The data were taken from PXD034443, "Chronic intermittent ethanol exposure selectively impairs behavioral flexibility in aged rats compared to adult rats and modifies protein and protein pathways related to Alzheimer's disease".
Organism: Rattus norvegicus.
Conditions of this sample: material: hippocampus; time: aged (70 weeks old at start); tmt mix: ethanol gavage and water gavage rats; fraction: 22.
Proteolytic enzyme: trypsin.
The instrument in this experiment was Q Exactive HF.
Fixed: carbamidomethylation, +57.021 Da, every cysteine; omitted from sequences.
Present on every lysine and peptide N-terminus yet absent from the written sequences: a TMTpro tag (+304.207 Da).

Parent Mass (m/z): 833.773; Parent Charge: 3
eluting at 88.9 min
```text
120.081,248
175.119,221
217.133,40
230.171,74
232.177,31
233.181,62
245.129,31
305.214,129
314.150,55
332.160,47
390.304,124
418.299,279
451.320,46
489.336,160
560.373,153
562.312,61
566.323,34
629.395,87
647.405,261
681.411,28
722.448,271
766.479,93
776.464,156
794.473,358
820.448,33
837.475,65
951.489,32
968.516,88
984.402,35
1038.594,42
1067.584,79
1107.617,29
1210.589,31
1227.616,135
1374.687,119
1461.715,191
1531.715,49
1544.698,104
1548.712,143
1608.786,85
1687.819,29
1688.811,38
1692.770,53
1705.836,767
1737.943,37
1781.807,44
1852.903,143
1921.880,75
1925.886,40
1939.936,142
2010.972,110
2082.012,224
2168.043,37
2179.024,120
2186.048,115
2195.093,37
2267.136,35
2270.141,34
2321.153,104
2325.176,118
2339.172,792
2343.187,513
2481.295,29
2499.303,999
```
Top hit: IAASFPFSFCVMDKDR (prob. 99%)
Modifications: only the fixed ones
Calculated mass: 2498.2947 Da
Share of listed intensity explained: 69%
Bond coverage: 14 of 15
Protein match: RAS guanyl-releasing protein 1 (Rasgrp1, Q9R1K8)
Location: 498-513
Order not shown by the fragments: K14-D15
Assigned peaks:
  120.08 F immonium
  175.12 y1
  217.13 FP-CO internal
  245.13 FP internal
  305.21 cleaved tag
  314.15 SFP-H2O internal
  332.16 SFP internal
  390.30 a1
  418.30 b1
  489.34 b2
  560.37 b3
  629.40 b4-H2O
  647.41 b4
  722.45 y3
  766.48 a5
  776.46 b5-H2O
  794.47 b5
  820.45 y4-NH3
  837.48 y4
  951.49 y5-NH3
  968.52 y5
  1038.59 b7
  1067.58 y6
  1107.62 b8-H2O
  1210.59 y7-NH3
  1227.62 y7
  1374.69 y8
  1461.72 y9
  1608.79 y10
  1687.82 y11-H2O
  1688.81 y11-NH3
  1705.84 y11
  1852.90 y12
  1939.94 y13
  2010.97 y14
  2082.01 y15
  2325.18 b15
  2499.30 p